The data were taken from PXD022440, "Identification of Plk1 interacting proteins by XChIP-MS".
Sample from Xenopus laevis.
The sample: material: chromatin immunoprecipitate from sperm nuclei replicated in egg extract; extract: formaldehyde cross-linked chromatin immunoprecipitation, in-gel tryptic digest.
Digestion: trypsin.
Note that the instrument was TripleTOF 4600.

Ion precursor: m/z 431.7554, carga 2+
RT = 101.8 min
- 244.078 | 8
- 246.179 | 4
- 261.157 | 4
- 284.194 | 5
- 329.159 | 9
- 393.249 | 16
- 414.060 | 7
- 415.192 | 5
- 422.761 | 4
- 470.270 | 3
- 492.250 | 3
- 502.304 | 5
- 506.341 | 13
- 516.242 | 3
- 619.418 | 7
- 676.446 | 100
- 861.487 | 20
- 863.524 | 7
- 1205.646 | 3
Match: DAGILFVK, 99%
Backbone bonds with an ion: 5 of 7 | Measured neutral mass: 861.496 Da
Ion assignments: 246.179 [y2]; 393.249 [y3]; 506.341 [y4]; 619.418 [y5]; 676.446 [y6]; 470.270 [b5]; 422.761 [prec-H2O(2+)]